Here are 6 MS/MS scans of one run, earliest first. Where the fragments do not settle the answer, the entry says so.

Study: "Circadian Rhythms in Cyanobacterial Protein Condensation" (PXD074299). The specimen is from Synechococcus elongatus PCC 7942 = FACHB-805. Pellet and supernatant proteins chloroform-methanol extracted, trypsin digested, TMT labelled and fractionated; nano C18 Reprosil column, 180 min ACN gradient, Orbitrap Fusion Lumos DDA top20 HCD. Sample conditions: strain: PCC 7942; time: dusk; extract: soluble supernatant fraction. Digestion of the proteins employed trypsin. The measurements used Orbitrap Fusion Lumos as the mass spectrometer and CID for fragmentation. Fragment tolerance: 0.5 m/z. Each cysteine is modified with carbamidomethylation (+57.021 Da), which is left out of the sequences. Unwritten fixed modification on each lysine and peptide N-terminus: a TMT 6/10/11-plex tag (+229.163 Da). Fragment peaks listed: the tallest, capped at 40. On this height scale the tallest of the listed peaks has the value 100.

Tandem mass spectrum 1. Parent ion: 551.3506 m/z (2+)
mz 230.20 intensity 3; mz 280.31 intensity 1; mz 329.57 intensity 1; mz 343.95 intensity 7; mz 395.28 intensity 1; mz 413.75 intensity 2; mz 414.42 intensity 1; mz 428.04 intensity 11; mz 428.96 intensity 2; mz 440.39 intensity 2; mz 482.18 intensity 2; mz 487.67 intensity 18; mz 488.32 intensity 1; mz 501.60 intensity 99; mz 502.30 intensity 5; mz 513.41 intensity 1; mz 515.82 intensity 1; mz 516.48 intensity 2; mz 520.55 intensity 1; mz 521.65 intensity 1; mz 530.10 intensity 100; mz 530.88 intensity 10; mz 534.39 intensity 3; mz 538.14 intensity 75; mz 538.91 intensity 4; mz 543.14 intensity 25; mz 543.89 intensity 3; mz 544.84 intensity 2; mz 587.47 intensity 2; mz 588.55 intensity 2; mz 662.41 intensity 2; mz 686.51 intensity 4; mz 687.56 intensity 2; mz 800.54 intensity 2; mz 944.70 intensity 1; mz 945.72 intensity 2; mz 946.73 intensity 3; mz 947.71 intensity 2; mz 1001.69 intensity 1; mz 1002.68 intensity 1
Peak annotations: nothing assigned
Best match: none found

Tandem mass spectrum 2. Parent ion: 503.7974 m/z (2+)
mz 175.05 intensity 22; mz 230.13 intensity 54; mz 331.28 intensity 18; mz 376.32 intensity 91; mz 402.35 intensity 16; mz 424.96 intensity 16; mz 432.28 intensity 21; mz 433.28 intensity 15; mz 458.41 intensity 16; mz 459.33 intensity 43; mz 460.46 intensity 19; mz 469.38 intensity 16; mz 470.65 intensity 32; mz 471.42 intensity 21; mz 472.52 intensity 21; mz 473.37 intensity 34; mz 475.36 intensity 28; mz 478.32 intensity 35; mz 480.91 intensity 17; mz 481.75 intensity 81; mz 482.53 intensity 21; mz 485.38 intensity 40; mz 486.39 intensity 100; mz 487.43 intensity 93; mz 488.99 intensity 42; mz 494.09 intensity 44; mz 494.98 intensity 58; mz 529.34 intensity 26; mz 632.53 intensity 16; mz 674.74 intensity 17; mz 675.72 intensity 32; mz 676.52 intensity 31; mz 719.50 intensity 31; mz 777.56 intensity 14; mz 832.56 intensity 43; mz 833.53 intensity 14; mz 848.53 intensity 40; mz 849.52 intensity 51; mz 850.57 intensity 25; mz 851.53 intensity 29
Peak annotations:
y1 175.05
y4 432.28
y5 529.34
b1 331.28
b2 478.32
b4 632.53
b5 719.50
b6 832.56
precursor-H2O(2+) 494.98
b6 M+1 833.53
Best match: TFPGSLR, fairly confident, 95%

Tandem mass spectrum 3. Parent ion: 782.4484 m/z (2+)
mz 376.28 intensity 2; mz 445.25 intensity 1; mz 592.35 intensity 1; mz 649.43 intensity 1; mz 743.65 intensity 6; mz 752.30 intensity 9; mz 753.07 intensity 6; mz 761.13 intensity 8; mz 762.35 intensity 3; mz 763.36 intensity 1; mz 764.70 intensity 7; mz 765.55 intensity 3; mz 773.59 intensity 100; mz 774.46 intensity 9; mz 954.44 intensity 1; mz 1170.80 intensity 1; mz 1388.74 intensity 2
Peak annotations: nothing assigned
Best match: unidentified

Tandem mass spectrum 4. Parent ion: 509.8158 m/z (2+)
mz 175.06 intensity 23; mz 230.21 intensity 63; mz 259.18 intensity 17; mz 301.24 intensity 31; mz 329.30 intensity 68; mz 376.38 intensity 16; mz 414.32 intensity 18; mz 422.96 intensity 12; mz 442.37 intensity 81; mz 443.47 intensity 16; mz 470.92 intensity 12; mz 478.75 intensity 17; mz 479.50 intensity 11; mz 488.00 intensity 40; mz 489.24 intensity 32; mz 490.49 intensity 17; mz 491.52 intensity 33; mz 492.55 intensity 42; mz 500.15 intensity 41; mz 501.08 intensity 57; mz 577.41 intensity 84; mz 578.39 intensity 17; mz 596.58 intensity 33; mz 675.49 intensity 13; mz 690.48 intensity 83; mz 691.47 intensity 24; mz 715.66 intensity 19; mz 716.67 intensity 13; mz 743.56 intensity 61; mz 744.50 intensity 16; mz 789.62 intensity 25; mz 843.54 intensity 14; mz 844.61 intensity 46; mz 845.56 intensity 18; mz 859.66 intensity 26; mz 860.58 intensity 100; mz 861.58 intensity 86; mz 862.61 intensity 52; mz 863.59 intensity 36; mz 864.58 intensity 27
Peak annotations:
y1 175.06
y5 577.41
y6 690.48
b1 329.30
b2 442.37
b4 596.58
b5 743.56
b6 844.61
y2-NH3 259.18
a1 301.24
a2 414.32
precursor-H2O(2+) 501.08
b2 M+1 443.47
y5 M+1 578.39
y6 M+1 691.47
b5 M+1 744.50
b6 M+1 845.56
Best match: VLPGFTR, leaning, 70%; else another sequence or form, doubtful, 30%

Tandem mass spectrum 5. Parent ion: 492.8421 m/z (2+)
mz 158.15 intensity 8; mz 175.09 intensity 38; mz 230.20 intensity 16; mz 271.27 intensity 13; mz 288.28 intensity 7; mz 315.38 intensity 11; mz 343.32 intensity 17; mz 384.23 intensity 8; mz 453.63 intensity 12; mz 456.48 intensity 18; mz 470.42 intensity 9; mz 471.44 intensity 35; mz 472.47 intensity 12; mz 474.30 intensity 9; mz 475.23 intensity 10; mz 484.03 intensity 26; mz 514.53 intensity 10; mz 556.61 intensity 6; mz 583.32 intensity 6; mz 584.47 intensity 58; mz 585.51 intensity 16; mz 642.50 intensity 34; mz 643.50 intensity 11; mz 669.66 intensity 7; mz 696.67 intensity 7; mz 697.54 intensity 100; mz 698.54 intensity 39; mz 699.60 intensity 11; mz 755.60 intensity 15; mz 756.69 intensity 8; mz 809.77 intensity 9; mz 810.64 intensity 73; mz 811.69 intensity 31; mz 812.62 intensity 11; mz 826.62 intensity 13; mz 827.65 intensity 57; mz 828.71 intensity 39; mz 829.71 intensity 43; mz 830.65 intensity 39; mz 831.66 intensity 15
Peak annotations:
y1 175.09
y2 288.28
y6 642.50
b1 343.32
b4 584.47
b5 697.54
b6 810.64
y1-NH3 158.15
y2-NH3 271.27
y3-NH3 384.23
a1 315.38
a4 556.61
a5 669.66
precursor-H2O(2+) 484.03
b4 M+1 585.51
y6 M+1 643.50
b5 M+1 698.54
b6 M+1 811.69
Best match: LVAALLR, leaning, 75%; else another sequence or form, doubtful, 25%

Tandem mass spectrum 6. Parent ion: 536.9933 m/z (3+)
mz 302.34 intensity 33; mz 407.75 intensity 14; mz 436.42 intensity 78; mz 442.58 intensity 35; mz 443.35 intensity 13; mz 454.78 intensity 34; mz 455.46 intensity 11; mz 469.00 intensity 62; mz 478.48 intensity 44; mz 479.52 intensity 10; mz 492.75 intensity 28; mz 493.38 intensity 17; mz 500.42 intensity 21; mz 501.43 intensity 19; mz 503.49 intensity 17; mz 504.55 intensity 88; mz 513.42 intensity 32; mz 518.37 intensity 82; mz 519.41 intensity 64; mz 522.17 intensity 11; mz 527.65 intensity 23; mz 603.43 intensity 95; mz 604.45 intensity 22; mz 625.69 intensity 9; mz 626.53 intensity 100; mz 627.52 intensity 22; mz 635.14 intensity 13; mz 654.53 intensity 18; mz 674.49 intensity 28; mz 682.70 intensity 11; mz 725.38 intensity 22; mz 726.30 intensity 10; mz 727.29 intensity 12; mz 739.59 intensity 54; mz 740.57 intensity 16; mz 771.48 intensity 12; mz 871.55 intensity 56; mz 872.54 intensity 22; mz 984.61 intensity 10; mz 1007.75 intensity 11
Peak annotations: nothing assigned
Best match: no peptide assigned